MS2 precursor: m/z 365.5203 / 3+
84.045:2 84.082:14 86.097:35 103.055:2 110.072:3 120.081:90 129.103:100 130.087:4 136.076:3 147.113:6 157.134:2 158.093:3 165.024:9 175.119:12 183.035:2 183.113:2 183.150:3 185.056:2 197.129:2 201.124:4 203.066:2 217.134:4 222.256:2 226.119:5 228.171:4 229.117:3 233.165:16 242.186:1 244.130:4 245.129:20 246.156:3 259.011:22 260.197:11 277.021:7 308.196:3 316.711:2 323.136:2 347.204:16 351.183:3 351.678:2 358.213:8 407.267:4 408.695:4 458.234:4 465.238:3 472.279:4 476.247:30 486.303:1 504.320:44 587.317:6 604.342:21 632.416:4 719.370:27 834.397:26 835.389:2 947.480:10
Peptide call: FLDDKETAR, 99%
PTMs: none
Elemental formula: C47H75N13O17
Mass error: -1.2 ppm
Matched intensity: 54%
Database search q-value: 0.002
Protein match: Isotrichodermin C-15 hydroxylase (SMACR_01399, A0A8S8ZSR9)
Protein positions: 426-434
Observed mass: 1093.539 Da
Residues the ladder does not order: none
Matched peaks:
mz,ion
175.119,y1 +R
246.156,y2 +A
347.204,y3 +T
476.247,y4 +E
604.342,y5 +K
719.370,y6 +D
834.397,y7 +D
947.480,y8 +L
158.093,y1-NH3
458.234,y4-H2O
587.317,y5-NH3
351.183,y6-H2O 2+
351.678,y6-NH3 2+
408.695,y7-H2O 2+
465.238,y8-H2O 2+
233.165,a2
201.124,int. LD-CO
229.117,int. LD
244.130,int. DK
84.045,imm(E-H2O)
84.082,imm(K-NH3)
86.097,imm(L/I)
120.081,imm(F)

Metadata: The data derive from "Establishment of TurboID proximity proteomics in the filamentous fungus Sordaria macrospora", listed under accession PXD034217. Organism(s): Sordaria macrospora. Recorded for this sample: material: mycelium; medium: Sordaria Westergaard's medium with 50 nM biotin and 40 mg/L arginine; time: 4 days growth; treatment: biotin boost 10 µM, 30 min; extract: biotin affinity purification (Strep-Tactin). Enzymatic digestion was performed using trypsin. What were the spectra measured on? Q Exactive HF. Fragment m/z values are singly charged equivalents where a charge could be assigned, and as recorded otherwise.